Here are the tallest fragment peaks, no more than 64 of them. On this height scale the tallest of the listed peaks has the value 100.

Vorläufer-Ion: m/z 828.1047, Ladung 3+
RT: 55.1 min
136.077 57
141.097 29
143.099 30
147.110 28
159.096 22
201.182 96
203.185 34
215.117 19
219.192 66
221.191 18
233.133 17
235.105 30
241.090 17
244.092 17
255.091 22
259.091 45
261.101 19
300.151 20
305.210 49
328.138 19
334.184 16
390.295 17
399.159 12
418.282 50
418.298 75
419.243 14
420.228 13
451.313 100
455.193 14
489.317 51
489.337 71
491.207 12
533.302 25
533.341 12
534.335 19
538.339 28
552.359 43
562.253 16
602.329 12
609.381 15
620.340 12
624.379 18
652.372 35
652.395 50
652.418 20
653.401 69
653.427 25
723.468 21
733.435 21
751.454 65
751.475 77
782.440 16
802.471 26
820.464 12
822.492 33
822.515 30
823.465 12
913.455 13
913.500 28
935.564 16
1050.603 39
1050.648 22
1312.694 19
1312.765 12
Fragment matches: 451.313 y1, 751.475 b4, 418.298 b1, 489.337 b2, 653.401 y3, 136.077 Y immonium, 652.395 b3, 305.210 tag ion, 552.359 y2, 1050.603 b7, 822.492 b5, 913.500 y5, 733.435 b4-18, 723.468 a4, 300.151 internal-ALD, 1312.694 b9, 390.295 a1, 782.440 y4, 935.564 b6, 491.207 internal-LDFD
Best match: [iTRAQ8plex]-LAYVALDFDQEMETTK[iTRAQ8plex] (prob. 99%)
Elemental formula: C97[13C]14H176N24[15N]2O35S | Calculated mass: 2481.2923 Da | Precursor error: +0.0 ppm | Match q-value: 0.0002

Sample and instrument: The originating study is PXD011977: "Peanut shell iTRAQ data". The origin of the sample is Arachis hypogaea. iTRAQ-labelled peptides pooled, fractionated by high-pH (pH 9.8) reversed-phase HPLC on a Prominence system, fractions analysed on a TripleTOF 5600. Experimental condition: run type: fraction series; material: shell; extract: high-pH reversed-phase peptide fraction; itraq channels: mixed treatment conditions. Digestion enzyme: trypsin. Which instrument? TripleTOF 5600.